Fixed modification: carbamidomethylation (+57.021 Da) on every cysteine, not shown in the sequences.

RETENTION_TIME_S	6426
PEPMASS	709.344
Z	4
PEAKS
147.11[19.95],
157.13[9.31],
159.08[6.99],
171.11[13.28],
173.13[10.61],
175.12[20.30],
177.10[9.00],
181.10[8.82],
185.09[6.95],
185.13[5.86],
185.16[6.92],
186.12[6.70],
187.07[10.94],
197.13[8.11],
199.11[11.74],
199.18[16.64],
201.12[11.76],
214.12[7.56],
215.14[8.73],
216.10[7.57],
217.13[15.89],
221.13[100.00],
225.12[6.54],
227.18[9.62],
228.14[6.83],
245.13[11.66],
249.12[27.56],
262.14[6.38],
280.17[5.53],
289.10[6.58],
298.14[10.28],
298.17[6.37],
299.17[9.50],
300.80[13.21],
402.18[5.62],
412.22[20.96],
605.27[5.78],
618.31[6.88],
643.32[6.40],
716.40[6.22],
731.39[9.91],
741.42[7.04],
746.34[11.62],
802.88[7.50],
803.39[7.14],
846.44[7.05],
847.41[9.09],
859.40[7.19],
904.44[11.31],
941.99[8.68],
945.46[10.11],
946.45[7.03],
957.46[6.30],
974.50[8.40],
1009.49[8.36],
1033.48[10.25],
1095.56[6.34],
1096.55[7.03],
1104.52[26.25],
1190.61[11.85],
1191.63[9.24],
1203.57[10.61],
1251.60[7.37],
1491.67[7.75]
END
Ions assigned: 147.11 -> y1 +K, 262.14 -> y2 +D, 605.27 -> y5 +EDV, 245.13 -> y6+++ +K, 847.41 -> y7 +N, 904.44 -> y8 +G, 1033.48 -> y9 +E, 1104.52 -> y10 +A, 1203.57 -> y11 +V, 1491.67 -> y13 +CQ, 746.34 -> y13++, 802.88 -> y14++ +I, 249.12 -> b2 +TF, 945.46 -> b9, 643.32 -> b6-NH3, 221.13 -> a2, 280.17 -> internal PTV-H2O, 298.17 -> internal PTV, 412.22 -> internal PTVN
Assignment: TFPTVNPSTGEVICQVAEGNKEDVDK
Confidence: 99%
PTMs: only the fixed ones; Formula: C120H192N32O45S; Explained intensity: 44%; Protein match: Aldehyde dehydrogenase, mitochondrial (Aldh2, P11884); Neutral mass: 2833.347 Da; Order not fixed by the main ion series: T1-F2, P3-T9, G10-V12, C14-Q15, E22-V24

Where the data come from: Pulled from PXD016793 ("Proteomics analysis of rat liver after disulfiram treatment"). The specimen is from Rattus norvegicus. Experimental condition: strain: Sprague-Dawley; material: liver; treatment: disulfiram; dose: 100 mg/kg body weight; medium: standard diet; time: 12 weeks. enzyme=trypsin. Setup: Q Exactive, HCD.